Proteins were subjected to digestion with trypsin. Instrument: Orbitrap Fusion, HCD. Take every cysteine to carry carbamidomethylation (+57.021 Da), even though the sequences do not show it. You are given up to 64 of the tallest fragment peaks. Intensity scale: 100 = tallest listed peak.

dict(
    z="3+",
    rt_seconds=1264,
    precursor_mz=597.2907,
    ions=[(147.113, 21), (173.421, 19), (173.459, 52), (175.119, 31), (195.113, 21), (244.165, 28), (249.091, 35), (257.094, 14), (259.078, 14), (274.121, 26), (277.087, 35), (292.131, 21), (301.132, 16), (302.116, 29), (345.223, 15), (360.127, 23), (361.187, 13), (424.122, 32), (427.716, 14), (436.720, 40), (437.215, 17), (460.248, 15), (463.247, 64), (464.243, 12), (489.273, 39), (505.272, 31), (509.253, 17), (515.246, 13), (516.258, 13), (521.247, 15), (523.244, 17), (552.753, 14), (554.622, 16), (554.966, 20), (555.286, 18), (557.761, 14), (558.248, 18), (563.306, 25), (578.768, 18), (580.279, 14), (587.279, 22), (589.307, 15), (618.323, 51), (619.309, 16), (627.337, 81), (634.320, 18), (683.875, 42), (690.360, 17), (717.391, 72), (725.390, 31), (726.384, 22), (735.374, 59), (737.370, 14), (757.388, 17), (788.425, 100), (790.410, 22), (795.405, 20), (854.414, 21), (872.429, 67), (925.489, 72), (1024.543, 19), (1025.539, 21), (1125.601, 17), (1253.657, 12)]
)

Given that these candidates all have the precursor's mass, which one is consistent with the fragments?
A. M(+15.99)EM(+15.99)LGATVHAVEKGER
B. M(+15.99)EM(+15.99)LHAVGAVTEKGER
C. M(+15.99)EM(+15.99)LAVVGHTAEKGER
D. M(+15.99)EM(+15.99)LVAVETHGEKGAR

A fits best.

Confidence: 99%
Assignments:
- 175.119: y1
- 361.187: y3
- 489.273: y4
- 618.323: y5
- 717.391: y6
- 788.425: y7
- 925.489: y8
- 463.247: y8²⁺
- 1024.543: y9
- 1125.601: y10
- 563.306: y10²⁺
- 1253.657: y12
- 627.337: y12²⁺
- 683.875: y13²⁺
- 757.388: y14²⁺
- 277.087: b2
- 424.122: b3
- 259.078: b2-H2O
- 249.091: a2
- 437.215: int. HAVE
- 1025.539: y9 13C